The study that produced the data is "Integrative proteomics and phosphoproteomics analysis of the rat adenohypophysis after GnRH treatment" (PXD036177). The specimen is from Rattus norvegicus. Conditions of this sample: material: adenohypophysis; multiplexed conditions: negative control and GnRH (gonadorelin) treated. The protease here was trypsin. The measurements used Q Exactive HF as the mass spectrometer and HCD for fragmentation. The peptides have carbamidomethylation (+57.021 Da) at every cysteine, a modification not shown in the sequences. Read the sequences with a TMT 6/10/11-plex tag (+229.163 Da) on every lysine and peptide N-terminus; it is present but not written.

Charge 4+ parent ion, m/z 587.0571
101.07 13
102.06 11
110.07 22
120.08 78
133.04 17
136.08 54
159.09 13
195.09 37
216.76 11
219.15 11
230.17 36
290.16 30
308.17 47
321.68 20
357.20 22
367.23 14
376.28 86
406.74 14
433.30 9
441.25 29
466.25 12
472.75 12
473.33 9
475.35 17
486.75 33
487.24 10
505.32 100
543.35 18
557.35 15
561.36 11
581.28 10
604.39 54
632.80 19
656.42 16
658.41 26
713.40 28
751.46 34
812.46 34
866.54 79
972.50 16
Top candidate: HFAGAVCYETTQFVEK (near certain)
Modified residues: only the fixed ones | Calculated monoisotopic mass: 2344.1927 Da | Precursor mass error: +2.8 ppm | Explained intensity: 63% | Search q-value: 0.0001 | Precursor neutral mass: 2344.199 Da | Order taken from the database: F2-G4, Y8-E9, T10-Q12
Ion assignments: Imm-Q 101.07; Imm-E 102.06; Imm-H 110.07; Imm-F 120.08; Imm-C(cam) 133.04; Imm-Y 136.08; whole tag 230.17; b4++ 321.68; b5++ 357.20; b1 367.23; y1 376.28; b6++ 406.74; b7++ 486.75; y2 505.32; y3 604.39; b9++ 632.80; b5 713.40; y4 751.46; b6 812.46; b7 972.50